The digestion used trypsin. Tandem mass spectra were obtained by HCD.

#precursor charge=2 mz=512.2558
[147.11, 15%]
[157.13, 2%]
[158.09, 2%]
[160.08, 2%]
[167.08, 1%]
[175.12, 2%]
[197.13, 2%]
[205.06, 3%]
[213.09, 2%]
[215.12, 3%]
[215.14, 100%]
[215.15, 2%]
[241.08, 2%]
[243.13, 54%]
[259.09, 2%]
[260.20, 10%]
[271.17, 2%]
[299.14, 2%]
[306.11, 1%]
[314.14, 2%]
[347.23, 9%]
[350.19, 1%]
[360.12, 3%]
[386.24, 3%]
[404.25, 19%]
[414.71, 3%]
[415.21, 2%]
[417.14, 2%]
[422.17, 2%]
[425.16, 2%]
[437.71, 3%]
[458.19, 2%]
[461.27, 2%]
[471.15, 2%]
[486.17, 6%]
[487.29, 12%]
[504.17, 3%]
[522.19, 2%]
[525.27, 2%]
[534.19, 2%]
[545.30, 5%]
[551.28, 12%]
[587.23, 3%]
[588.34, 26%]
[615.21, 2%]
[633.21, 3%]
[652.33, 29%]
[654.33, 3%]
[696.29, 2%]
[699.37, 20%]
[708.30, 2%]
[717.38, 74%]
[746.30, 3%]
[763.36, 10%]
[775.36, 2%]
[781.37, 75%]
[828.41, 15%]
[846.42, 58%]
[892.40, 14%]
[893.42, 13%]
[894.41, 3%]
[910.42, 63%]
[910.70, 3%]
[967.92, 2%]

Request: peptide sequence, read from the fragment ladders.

With a charge of 2+, the precursor at m/z 512.2558 amounts to 1022.497 Da as a neutral molecule.

In the y series, reading runs from the C-terminus and begins at water plus a proton (19.018):
y1 147.11: +128.09 = K
y2 260.20: +113.09 = L/I
y3 347.23: +87.03 = S
y4 404.25: +57.02 = G
y5 551.28: +147.03 = M(+15.99)
y6 652.33: +101.05 = T
y7 781.37: +129.04 = E
y8 910.42: +129.05 = E
Last y ion to whole peptide (MH+): 113.08 = L/I

Peptide: IEETM[+15.9949]GSIK | calculated mass: 1022.495 Da. The steps do not tell L from I, so the letters chosen there are not shown by the ladders.

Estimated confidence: 99%
Annotated peaks:
y_1: 147.11
M[+15.9949]G internal: 205.06
a_2: 215.14
EE-H2O internal: 241.08
b_2: 243.13
EE internal: 259.09
y_2: 260.20
TM[+15.9949]G internal: 306.11
y_3: 347.23
y_4-H2O: 386.24
y_4: 404.25
y_5-CH4SO: 487.29
y_5: 551.28
y_6-CH4SO: 588.34
y_6: 652.33
y_7-CH4SO: 717.38
b_7-H2O: 746.30
y_7-H2O: 763.36
y_7: 781.37
y_8-CH4SO: 846.42
y_8-H2O: 892.40
y_8: 910.42